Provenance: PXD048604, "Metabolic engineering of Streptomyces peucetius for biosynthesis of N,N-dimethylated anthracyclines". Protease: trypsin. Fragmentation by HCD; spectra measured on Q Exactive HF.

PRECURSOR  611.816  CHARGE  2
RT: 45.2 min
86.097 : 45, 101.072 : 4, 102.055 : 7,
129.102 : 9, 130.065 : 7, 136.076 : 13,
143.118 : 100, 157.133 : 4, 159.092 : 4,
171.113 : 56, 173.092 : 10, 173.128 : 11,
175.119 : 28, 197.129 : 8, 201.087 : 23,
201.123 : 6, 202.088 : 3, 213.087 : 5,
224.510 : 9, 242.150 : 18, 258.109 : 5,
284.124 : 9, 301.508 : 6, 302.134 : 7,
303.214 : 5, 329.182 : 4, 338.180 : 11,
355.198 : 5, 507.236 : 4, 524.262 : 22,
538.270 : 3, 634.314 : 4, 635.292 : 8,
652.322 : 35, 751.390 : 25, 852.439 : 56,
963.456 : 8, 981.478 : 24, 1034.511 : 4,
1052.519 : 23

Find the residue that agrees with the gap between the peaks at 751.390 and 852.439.
The peaks are 101.049 apart, matching threonine (T) with residue mass 101.048.

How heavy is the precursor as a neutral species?
(m/z − 1.00728) × 2 = 1221.617 Da.

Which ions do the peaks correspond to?
175.119 = y1 +R | 338.180 = y2 +Y | 524.262 = y3 +W | 652.322 = y4 +Q | 751.390 = y5 +V | 852.439 = y6 +T | 981.478 = y7 +E | 1052.519 = y8 +A | 171.113 = b2 +GL | 242.150 = b3 +A | 507.236 = y3-NH3 | 634.314 = y4-H2O | 635.292 = y4-NH3 | 1034.511 = y8-H2O | 143.118 = a2 | 173.092 = internal-AE-CO | 173.128 = internal-TV-CO | 201.087 = internal-AE | 201.123 = internal-TV | 284.124 = internal-AET-H2O | 302.134 = internal-AET | 329.182 = internal-TVQ | 86.097 = imm(L/I) | 101.072 = imm(Q) | 102.055 = imm(E) | 136.076 = imm(Y) | 159.092 = imm(W)

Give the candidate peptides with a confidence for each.
1) GLAETVQWYR - 0.99